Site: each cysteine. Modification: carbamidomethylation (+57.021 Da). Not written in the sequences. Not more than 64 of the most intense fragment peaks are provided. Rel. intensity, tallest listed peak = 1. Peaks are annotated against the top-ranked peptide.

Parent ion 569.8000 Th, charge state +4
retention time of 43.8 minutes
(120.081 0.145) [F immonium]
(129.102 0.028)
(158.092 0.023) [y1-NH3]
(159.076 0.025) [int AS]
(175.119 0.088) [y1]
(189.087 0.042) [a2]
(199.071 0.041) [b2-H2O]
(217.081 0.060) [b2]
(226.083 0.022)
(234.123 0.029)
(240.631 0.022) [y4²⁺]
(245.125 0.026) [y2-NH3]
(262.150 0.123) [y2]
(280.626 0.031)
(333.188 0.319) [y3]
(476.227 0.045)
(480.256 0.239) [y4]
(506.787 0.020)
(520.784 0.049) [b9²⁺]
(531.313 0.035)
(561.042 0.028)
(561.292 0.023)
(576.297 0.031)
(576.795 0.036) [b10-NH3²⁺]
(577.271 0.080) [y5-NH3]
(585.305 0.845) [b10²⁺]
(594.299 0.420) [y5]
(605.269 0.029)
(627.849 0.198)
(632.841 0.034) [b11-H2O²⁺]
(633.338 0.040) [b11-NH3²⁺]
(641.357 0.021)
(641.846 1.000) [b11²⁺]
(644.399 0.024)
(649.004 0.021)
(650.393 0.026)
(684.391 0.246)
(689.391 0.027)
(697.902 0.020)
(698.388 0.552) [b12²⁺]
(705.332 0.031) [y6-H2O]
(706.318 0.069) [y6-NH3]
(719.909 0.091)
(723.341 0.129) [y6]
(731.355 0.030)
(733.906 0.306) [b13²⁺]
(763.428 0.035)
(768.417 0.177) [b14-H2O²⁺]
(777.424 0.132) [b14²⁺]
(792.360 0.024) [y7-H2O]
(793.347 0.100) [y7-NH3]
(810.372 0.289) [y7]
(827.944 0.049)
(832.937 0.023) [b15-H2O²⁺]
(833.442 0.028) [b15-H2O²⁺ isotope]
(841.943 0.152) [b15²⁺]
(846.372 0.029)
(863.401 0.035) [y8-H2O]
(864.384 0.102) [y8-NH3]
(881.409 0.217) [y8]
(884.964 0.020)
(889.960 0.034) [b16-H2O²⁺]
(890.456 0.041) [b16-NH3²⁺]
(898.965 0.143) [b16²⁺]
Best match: ESNRQRVGLELIASENFASR (prob. 0.99)
Mods: none
Cleavages seen: 12 of 19
From protein: Serine hydroxymethyltransferase, cytosolic (SHMT1, P34896)
Residues: 40-59
Protein's organism: Homo sapiens
Order taken from the database: E1-S2, N3-L9

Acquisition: Sample organism: Homo sapiens. The enzyme used for digestion was trypsin. The technique used to fragment the peptides was HCD.